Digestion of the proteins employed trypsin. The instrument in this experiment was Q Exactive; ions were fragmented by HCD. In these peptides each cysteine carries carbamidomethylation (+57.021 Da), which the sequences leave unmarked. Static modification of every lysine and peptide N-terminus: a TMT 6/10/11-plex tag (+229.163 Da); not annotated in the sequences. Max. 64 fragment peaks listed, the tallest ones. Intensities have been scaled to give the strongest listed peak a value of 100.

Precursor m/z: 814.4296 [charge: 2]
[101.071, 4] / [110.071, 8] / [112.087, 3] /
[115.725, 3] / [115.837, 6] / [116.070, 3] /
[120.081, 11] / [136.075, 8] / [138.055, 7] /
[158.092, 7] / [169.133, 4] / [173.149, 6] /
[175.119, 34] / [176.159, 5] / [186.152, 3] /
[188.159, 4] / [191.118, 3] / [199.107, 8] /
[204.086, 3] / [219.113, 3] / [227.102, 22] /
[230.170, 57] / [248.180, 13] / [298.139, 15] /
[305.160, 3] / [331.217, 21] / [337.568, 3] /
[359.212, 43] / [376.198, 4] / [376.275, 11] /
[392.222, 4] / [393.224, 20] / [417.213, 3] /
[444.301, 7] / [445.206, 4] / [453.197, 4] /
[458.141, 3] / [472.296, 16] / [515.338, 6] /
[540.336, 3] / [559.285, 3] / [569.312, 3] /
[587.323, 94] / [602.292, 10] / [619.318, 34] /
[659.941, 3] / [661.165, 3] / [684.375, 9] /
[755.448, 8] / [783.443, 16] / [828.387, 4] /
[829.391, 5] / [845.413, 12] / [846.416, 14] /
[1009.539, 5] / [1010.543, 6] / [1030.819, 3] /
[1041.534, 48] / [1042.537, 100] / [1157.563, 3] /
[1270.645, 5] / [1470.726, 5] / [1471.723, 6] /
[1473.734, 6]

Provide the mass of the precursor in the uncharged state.
First m/z − 1.00728, then × 2: 1626.845 Da.

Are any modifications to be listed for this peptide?
No, none.

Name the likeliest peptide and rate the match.
ELDPVPEPEAFR (99%)

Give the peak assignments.
112.087: imm(R-NH3), 120.081: imm(F), 158.092: y1-NH3, 175.119: y1, 191.118: int. AF-CO, 199.107: int. PE-CO, 219.113: int. AF, 227.102: int. PE, 230.170: intact tag, 298.139: int. PEA, 305.160: y2-NH3, 331.217: a1, 359.212: b1, 376.198: y3-NH3, 393.224: y3, 444.301: a2, 445.206: int. PEAF, 453.197: int. PEPE, 472.296: b2, 569.312: b3-H2O, 587.323: b3, 602.292: y5-NH3, 619.318: y5, 684.375: b4, 755.448: a5, 783.443: b5, 828.387: y7-NH3, 845.413: y7, 1009.539: b7, 1041.534: y9

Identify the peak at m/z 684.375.
The peak at m/z 684.375 is b4: the first 4 residues (ELDP), charge 1+.

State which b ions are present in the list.
b1, b2, b3, b4, b5 and b7.

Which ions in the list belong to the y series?
y1, y3, y5, y7 and y9.